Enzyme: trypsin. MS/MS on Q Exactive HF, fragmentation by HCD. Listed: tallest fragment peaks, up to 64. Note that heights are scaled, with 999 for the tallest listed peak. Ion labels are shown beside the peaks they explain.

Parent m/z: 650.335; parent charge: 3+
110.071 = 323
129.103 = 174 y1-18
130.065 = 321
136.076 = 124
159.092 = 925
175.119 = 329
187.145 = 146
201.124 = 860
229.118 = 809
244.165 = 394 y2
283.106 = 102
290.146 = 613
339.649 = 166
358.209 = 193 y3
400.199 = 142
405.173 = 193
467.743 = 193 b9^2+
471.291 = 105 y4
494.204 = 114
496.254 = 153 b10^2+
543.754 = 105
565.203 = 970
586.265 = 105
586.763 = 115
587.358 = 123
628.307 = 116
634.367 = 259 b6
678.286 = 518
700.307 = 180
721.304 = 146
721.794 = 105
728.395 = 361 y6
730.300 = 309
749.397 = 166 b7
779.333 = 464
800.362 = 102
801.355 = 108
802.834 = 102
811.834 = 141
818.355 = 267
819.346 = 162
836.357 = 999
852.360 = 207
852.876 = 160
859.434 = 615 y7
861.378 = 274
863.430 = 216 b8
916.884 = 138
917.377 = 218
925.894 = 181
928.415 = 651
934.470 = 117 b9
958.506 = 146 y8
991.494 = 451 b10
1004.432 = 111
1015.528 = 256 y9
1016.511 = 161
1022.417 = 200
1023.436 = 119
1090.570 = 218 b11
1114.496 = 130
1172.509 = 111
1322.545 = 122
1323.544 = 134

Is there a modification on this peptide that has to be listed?
Yes, the peptide carries deamidation on N7.

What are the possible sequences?
RPPSPVN[Deamidated]NAGVMEQLNPK 95%